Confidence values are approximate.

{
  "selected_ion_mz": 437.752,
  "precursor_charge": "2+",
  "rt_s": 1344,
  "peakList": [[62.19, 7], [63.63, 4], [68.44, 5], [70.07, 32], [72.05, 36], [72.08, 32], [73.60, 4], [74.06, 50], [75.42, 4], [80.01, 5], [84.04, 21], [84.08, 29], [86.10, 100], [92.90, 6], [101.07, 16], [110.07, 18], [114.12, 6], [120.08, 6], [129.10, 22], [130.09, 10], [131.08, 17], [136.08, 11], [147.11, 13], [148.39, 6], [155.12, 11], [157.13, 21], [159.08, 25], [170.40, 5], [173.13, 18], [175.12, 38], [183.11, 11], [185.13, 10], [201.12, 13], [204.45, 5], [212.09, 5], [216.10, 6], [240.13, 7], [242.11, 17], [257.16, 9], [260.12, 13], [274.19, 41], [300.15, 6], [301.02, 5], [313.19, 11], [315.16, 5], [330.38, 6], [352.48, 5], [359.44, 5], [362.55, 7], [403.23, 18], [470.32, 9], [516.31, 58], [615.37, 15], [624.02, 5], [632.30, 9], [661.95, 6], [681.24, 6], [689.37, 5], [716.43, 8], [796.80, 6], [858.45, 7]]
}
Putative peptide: TGTVIEVR (very high)
Chemical formula: C37H67N11O13
Calculated monoisotopic mass: 873.4920 Da
Explained intensity: 55%
Protein: Aklaviketone reductase (NITMOv2_2254, A0A0K2GCI7)
Protein positions: 190-197
Taxon: Nitrospira moscoviensis
Residues whose order the peaks leave open: T1-G2
Fragment ions:
- 72.08: immonium V
- 74.06: a1
- 84.04: immonium E-H2O
- 86.10: immonium L/I
- 131.08: a2
- 159.08: b2
- 173.13: int(TV-CO)
- 175.12: y1
- 183.11: int(TV-H2O)
- 201.12: int(TV)
- 242.11: b3-H2O
- 257.16: y2-NH3
- 260.12: b3
- 274.19: y2
- 403.23: y3
- 516.31: y4
- 615.37: y5
- 716.43: y6

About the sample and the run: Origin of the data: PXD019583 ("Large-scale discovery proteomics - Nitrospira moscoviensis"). The biological material was derived from Nitrospira moscoviensis. Conditions of this sample: run type: fraction series; strain: M-1; genome: NZ_CP011801.1; material: cells; medium: NOB mineral salts medium with nitrite; setting: membrane bioreactor, steady state; extract: soluble protein fraction, high pH reversed-phase fractionated; fraction: high pH fraction 8. Digested with trypsin. Instrument = Q Exactive.